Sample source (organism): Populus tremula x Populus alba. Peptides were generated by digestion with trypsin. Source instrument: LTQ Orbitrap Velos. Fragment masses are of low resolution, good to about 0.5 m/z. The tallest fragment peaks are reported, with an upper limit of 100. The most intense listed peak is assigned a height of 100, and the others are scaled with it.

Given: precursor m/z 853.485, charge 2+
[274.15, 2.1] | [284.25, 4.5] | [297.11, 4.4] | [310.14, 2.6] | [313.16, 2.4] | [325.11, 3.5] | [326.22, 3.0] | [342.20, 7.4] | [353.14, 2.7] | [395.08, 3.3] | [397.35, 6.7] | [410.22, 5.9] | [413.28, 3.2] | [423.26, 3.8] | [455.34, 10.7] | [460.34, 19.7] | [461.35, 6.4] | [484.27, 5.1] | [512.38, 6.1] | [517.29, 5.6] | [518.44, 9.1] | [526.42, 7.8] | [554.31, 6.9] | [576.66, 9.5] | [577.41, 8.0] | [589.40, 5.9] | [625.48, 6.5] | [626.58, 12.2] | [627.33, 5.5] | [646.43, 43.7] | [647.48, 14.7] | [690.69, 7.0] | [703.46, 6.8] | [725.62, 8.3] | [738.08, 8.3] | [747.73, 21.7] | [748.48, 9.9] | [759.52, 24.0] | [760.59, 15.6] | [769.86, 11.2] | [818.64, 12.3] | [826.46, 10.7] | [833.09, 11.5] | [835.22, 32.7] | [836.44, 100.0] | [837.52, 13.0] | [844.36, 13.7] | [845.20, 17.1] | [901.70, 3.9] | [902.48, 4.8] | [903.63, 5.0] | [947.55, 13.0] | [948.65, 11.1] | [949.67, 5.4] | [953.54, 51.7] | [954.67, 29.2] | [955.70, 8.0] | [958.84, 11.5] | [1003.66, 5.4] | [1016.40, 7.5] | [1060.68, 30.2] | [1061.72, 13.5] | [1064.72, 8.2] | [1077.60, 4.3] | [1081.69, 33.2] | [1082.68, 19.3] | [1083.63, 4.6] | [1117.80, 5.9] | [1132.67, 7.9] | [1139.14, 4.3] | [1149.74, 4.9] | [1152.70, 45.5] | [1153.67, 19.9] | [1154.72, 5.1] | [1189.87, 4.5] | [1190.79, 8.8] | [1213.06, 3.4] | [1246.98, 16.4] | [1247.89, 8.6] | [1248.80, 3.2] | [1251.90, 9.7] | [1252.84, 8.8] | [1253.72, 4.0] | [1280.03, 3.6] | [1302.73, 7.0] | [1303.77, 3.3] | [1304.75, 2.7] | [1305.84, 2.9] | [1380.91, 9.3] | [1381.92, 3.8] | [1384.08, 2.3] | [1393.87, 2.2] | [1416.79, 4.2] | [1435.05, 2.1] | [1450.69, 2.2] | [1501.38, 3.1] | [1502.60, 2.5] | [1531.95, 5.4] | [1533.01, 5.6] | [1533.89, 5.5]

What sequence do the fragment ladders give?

For precursor m/z 853.485 and charge 2+: neutral mass 1704.955 Da.

In the y series, reading runs from the C-terminus and begins at water plus a proton (19.018):
y2 274.15: +255.13 = maybe R + V; order not shown
y(n) 460.34: +186.19 = maybe W, or A + D, or E + G, or S + V; order not shown
y(n) 589.40: +129.06 = E
y(n) 646.43: +57.03 = G
y(n) 759.52: +113.09 = L/I
y(n) 953.54: +194.02 = H(+57.02)
y(n) 1081.69: +128.15 = K/Q
y(n) 1152.70: +71.01 = A
y(n) 1251.90: +99.20 = V
y(n) 1380.91: +129.01 = E
Remaining mass between the last y ion and MH+: 325.05 = a gap (residues unknown)

The b series is read from the N-terminus and starts from a proton (1.007):
b(n) 455.34: +454.33 = a gap (residues unknown)
b(n) 554.31: +98.97 = V
b(n) 625.48: +71.17 = A
b(n) 947.55: +322.07 = a gap (residues unknown)
b(n) 1060.68: +113.13 = L/I
b(n) 1117.80: +57.12 = G
b(n) 1531.95: +414.15 = a gap (residues unknown)
Subtract the last b ion from the whole peptide (MH+, less water): 156.00 = R

Across the two ladders, b 1531.95 to the complement of y 274.15: 99.13 = V

These steps get as far as <325.05>EVA(K/Q)H(+57.02)LGE<186.19>VR, leaving the gaps open. I and L are not distinguished.

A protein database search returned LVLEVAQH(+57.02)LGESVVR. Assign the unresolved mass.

LVL weighs 325.237, for the gap of 325.05.
SV weighs 186.100, for the gap of 186.19.
The whole peptide comes to 1704.952 Da, against 1704.955 measured.

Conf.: fairly confident
Assignments:
274.15	y2
460.34	y4
589.40	y5
646.43	y6
759.52	y7
953.54	y8
1081.69	y9
1152.70	y10
1251.90	y11
626.58	y11++
1380.91	y12
747.73	y13++
455.34	b4
554.31	b5
625.48	b6
947.55	b8
1060.68	b9
1117.80	b10
1531.95	b14
526.42	a5
844.36	precursor-H2O++
461.35	y4 13C
647.48	y6 13C
954.67	y8 13C
1061.72	b9 13C
1082.68	y9 13C
1153.67	y10 13C
1252.84	y11 13C
1381.92	y12 13C
1533.01	b14 13C